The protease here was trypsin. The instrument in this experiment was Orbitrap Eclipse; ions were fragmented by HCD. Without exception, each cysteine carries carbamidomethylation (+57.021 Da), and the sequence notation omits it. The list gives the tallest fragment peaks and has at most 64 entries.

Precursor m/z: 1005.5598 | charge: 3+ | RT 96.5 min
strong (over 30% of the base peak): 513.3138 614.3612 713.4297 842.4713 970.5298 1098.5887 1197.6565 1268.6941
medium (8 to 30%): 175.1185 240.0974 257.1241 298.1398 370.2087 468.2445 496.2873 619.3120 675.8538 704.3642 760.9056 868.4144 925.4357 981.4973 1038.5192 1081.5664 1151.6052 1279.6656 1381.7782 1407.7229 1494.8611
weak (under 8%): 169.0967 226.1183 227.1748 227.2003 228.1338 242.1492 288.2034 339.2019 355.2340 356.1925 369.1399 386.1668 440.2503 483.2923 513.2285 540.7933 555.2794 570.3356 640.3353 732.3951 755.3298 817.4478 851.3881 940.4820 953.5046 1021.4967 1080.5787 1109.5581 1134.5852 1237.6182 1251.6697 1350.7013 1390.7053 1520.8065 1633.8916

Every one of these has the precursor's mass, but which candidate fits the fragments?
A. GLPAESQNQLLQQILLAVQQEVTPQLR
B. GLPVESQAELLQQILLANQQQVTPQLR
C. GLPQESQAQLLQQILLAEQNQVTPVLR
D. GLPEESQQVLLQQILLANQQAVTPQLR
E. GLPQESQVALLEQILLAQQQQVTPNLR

A; GLPAESQNQLLQQILLAVQQEVTPQLR. Matched b and y fragment ions: 22 for A, 5 for B, 2 for C, 6 for D and 2 for E.

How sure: 0.99
Fragment matches: [(513.3138, "y4"), (1098.5887, "y9"), (614.3612, "y5"), (970.5298, "y8"), (1197.6565, "y10"), (1268.6941, "y11"), (842.4713, "y7"), (713.4297, "y6"), (1381.7782, "y12"), (1151.6052, "b11"), (257.1241, "int QQ"), (1494.8611, "y13"), (1038.5192, "b10"), (1407.7229, "b13"), (1081.5664, "y9-NH3"), (468.2445, "b5"), (1279.6656, "b12"), (298.1398, "int PAE"), (925.4357, "b9"), (496.2873, "y4-NH3"), (175.1185, "y1"), (370.2087, "int LQQ"), (242.1492, "int QL"), (953.5046, "y8-NH3"), (1520.8065, "b14"), (1080.5787, "y9-H2O"), (555.2794, "b6"), (483.2923, "int QLLQ"), (1251.6697, "y11-NH3"), (226.1183, "int PQ"), (1021.4967, "b10-NH3"), (540.7933, "y9-H2O^2"), (339.2019, "b4"), (356.1925, "int NQL"), (227.1748, "int LL"), (355.2340, "int QLL"), (1390.7053, "b13-NH3"), (228.1338, "int VQ"), (440.2503, "a5"), (386.1668, "int QQE"), (513.2285, "int PAESQ"), (1633.8916, "b15"), (288.2034, "y2"), (1134.5852, "b11-NH3"), (169.0967, "int PA")]